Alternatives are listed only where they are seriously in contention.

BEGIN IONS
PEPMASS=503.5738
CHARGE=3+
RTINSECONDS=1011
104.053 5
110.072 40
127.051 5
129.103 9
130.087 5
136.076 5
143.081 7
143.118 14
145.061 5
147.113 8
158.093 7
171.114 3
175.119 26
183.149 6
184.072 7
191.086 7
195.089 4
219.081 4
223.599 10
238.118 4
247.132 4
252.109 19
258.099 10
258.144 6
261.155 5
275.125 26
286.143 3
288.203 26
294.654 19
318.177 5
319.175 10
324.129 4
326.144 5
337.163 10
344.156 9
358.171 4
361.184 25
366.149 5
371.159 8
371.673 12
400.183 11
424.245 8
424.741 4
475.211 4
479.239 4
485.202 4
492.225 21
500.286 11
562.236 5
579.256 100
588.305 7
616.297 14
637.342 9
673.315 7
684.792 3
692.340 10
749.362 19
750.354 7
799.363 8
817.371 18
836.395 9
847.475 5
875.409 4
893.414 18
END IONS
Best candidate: HHNGGIGSGISMGER
Posterior probability: 99%
Chemical formula: C60H97N23O21S
Precursor mass error: +3.0 ppm
Share of listed intensity explained: 71%
Bond coverage: 12 of 14
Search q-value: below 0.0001
Measured neutral mass: 1507.700 Da
Order taken from the database: G13-E14
Labelled peaks:
104.053  imm M
110.072  imm H
127.051  int. GS-H2O
143.118  int. GI-CO
145.061  int. GS
158.093  y1-NH3+
171.114  int. GI
175.119  y1+
191.086  int. SM-CO
195.089  b3++
219.081  int. SM
223.599  b4++
247.132  a2+
252.109  b5++
258.144  int. IGS
275.125  b2+
337.163  b7++
344.156  y3-NH3+
361.184  y3+
371.159  b3-H2O+
371.673  b8-H2O++
400.183  b9-H2O++
485.202  b5-H2O+
492.225  y4+
579.256  y5+
588.305  a6+
616.297  b6+
673.315  b7+
692.340  y6+
749.362  y7+
799.363  b9-H2O+
817.371  b9+
836.395  y8+
875.409  y9-H2O+
893.414  y9+

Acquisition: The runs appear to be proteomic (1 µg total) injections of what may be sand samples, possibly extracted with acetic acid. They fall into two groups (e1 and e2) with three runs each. Cleavage enzyme: trypsin. For these spectra the fragmentation method was HCD.